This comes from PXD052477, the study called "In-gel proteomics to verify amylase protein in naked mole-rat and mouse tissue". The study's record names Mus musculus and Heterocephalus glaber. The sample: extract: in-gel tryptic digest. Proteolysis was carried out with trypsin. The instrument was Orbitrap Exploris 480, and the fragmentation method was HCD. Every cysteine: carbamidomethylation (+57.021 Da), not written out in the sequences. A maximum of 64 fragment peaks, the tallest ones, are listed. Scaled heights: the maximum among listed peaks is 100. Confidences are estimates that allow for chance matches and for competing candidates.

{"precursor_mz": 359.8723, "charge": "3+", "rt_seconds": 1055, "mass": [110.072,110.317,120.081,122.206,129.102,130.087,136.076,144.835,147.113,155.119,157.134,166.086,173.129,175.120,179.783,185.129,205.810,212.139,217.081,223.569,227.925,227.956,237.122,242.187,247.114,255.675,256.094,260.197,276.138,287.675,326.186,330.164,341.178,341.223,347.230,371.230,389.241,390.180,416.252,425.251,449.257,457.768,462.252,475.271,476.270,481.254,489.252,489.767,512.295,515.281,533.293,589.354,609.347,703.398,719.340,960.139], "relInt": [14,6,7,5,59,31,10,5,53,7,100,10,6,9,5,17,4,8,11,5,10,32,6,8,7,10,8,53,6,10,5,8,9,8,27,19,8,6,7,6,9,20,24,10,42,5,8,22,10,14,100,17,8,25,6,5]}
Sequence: VM[Oxidation]KNLSEIK
Estimated confidence: very high
PTMs: oxidation on M2 | Elemental formula: C46H84N12O15S | Monoisotopic mass: 1076.5900 Da | Precursor mass error: +4.7 ppm | Order not fixed by the main ion series: none
Assigned peaks: {"129.102": "y1-H2O", "147.113": "y1", "260.197": "y2", "476.270": "y4", "130.087": "y1-NH3", "703.398": "y6", "489.767": "y8++", "457.768": "y8-CH4SO++", "371.230": "y3-H2O", "589.354": "y5", "242.187": "y2-H2O", "330.164": "int(LSE)", "389.241": "y3", "489.252": "b4", "247.114": "b2", "416.252": "y7++", "390.180": "int(M[Oxidation]KN)", "425.251": "b4-CH4SO", "481.254": "y8-NH3++"}